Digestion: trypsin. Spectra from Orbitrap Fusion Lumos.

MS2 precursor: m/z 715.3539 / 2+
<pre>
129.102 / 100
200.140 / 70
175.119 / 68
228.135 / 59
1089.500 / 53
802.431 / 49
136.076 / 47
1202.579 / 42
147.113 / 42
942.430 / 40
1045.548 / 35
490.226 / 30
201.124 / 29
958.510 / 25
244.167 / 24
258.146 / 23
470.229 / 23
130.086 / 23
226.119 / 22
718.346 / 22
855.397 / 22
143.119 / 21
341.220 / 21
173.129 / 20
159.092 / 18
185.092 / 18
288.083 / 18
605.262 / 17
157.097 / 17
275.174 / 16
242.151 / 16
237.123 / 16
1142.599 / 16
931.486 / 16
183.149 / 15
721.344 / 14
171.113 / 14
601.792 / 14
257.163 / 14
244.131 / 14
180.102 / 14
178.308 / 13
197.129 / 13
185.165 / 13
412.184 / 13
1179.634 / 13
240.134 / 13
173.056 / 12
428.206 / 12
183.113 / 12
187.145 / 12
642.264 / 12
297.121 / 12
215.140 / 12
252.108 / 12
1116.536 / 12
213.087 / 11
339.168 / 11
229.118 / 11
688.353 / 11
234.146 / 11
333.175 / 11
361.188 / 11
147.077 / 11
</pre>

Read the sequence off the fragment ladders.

The precursor, m/z 715.3539 with charge state 2+, has neutral mass 1428.693 Da.

From a start of water plus a proton (19.018), the y ions read from the C-terminal end:
y1 175.119: +156.101 = R
y ion 361.188: +186.069 = a gap that may be W, or A + D, or E + G (this step gives no order)
y ion 490.226: +129.038 = E
y ion 605.262: +115.036 = D
y ion 718.346: +113.084 = L/I
y ion 855.397: +137.051 = H
y ion 942.430: +87.033 = S
y ion 1089.500: +147.070 = F
y ion 1202.579: +113.079 = L/I
Remainder from the last y ion to MH+: 227.12 = a gap that may be A + R, or L/I + N, or Q + V (this step gives no order)

b ladder from the N-terminus, baseline proton = 1.007:
b2 228.135: +227.128 = a gap that may be A + R, or L/I + N, or Q + V (this step gives no order)
b3 341.220: +113.085 = L/I

Partial sequence: [227.128]LFSHLDE[186.069]R. Each L may be isoleucine.

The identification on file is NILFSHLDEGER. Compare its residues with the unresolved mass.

NI accounts for the 227.128 gap (calc. 227.127).
GE accounts for the 186.069 gap (calc. 186.064).
The peptide's calculated mass is 1428.700 Da.

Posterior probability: 90%
Explained peaks:
y1 175.119
a2 200.140
b2 228.135
b3 341.220
y3 361.188
y7^2+ 428.206
y4 490.226
y10^2+ 601.792
y5 605.262
y6 718.346
y7 855.397
y8 942.430
y9 1089.500
y10 1202.579